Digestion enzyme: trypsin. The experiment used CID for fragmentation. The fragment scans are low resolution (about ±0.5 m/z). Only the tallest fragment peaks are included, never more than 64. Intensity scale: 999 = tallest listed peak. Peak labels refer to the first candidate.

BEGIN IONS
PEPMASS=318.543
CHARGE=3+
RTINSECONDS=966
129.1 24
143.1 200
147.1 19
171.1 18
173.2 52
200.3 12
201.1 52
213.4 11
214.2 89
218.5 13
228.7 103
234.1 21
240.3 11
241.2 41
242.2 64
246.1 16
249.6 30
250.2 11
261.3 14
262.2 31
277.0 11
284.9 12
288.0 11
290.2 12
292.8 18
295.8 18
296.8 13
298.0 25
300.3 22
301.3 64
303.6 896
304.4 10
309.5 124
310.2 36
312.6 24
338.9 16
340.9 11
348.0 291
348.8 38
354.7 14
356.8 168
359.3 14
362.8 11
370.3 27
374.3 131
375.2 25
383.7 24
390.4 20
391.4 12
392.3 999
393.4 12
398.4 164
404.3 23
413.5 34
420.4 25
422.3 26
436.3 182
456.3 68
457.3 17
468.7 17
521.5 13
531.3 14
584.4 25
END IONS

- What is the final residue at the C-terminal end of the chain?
  Lysine, i.e. K.

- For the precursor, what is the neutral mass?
  Multiplying (m/z − 1.00728) by 3 gives a neutral mass of 952.607 Da.

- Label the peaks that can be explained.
  456.3 y4
228.7 y4(2+)
584.4 y5 +K
356.8 y6(2+) +Q
392.3 y7(2+) +A
242.2 b2 +[Carbamidomethyl]-IA
370.3 b3 +Q
404.3 b7(2+)
143.1 a1
214.2 a2
457.3 y4 isotope

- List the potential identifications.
  [Carbamidomethyl]-IAQKPIVK
Assignment confidence: very likely, 85%